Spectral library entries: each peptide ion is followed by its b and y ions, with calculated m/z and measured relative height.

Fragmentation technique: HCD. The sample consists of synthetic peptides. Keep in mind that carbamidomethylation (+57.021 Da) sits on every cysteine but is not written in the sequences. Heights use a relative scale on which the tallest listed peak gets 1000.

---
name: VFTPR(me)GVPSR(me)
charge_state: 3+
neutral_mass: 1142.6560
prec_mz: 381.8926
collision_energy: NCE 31
peaks:
  187.11: 20  # y3++
  189.13: 140  # y1+
  247.14: 50  # b2+
  276.17: 10  # y2+
  373.22: 120  # y3+
  398.74: 250  # y7++
  449.27: 570  # y8++
  472.29: 20  # y4+
  522.80: 1000  # y9++
  529.31: 210  # y5+
  672.38: 30  # b6+

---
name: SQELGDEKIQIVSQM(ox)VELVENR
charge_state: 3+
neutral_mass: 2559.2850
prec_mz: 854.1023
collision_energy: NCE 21
peaks:
  216.10: 571  # b2+
  289.16: 286  # y2+
  345.14: 428  # b3+
  418.20: 1000  # y3+
  458.22: 286  # b4+
  517.27: 571  # y4+
  564.78: 286  # b10++
  610.80: 571  # y10++
  621.32: 714  # b11++
  630.36: 428  # y5+
  660.33: 286  # y11++
  670.86: 428  # b12++
  714.37: 143  # b13++
  759.40: 1000  # y6+
  778.40: 286  # b14++
  851.92: 857  # b15++
  858.47: 714  # y7+
  901.45: 571  # b16++
  965.97: 571  # b17++
  1000.49: 143  # b9+
  1005.50: 428  # y8+
  1022.52: 286  # b18++
  1023.53: 286  # y17++
  1052.04: 857  # y18++
  1072.05: 428  # b19++
  1108.58: 286  # y19++
  1128.55: 286  # b10+
  1133.56: 286  # y9+
  1173.10: 428  # y20++
  1220.59: 857  # y10+
  1241.64: 286  # b11+
  1319.66: 286  # y11+
  1340.71: 571  # b12+

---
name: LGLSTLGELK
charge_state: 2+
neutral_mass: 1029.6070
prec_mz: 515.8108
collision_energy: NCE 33
peaks:
  147.11: 250  # y1+
  171.11: 350  # b2+
  260.20: 210  # y2+
  284.20: 100  # b3+
  371.23: 50  # b4+
  389.24: 70  # y3+
  446.26: 360  # y4+
  559.34: 260  # y5+
  660.39: 360  # y6+
  747.42: 1000  # y7+
  860.51: 240  # y8+
  917.53: 790  # y9+

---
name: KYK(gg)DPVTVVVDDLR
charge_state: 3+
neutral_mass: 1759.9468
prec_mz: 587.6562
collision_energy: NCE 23
peaks:
  175.12: 20  # y1+
  288.20: 140  # y2+
  292.17: 20  # b2+
  309.17: 30  # y5++
  358.70: 120  # y6++
  373.70: 40  # b5++
  403.23: 40  # y3+
  408.23: 90  # y7++
  423.23: 300  # b6++
  458.76: 170  # y8++
  473.75: 310  # b7++
  518.26: 370  # y4+
  523.29: 510  # b8++
  534.30: 10  # b3+
  556.82: 40  # y10++
  572.82: 480  # b9++
  617.33: 1000  # y5+
  622.36: 110  # b10++
  649.33: 100  # b4+
  679.87: 30  # b11++
  716.39: 860  # y6+
  737.38: 40  # b12++
  746.38: 20  # b5+
  815.46: 270  # y7+
  816.93: 30  # y13++
  845.45: 400  # b6+
  916.51: 500  # y8+
  946.50: 200  # b7+
  1045.57: 210  # b8+
  1144.64: 30  # b9+

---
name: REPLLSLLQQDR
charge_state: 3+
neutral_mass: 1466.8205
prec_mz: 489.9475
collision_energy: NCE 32
peaks:
  175.12: 230  # y1+
  273.64: 20  # y4++
  286.15: 80  # b2+
  290.15: 90  # y2+
  305.19: 20  # b5++
  330.18: 70  # y5++
  348.71: 70  # b6++
  383.20: 70  # b3+
  386.72: 10  # y6++
  418.20: 350  # y3+
  496.29: 620  # b4+
  546.26: 1000  # y4+
  609.37: 310  # b5+
  659.35: 850  # y5+
  696.40: 570  # b6+
  772.43: 160  # y6+
  809.49: 460  # b7+
  859.46: 260  # y7+
  922.57: 50  # b8+
  972.55: 20  # y8+